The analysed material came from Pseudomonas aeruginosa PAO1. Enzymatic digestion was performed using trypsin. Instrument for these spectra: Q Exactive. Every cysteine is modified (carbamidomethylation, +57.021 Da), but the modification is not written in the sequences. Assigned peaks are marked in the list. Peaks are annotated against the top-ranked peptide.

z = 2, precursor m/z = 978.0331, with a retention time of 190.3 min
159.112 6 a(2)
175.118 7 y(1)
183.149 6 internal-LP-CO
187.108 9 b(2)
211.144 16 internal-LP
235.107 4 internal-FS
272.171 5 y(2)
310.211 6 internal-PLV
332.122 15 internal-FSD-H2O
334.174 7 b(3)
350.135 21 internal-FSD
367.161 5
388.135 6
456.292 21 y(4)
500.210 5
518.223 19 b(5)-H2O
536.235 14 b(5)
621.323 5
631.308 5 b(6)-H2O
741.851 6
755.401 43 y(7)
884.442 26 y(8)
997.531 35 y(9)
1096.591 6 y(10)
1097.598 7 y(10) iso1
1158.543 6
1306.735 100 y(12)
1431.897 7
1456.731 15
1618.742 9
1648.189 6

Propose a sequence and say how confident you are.
SVFSDLPLVIEPSDLAPR
Estimated confidence: 0.90

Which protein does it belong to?
Thiosulfate sulfurtransferase (rhdA, Q9HUK9), residues 2 to 19.

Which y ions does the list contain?
y1, y2, y4, y7, y8, y9, y10 and y12.

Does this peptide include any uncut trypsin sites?
The peptide contains none.

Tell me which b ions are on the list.
b2, b3 and b5.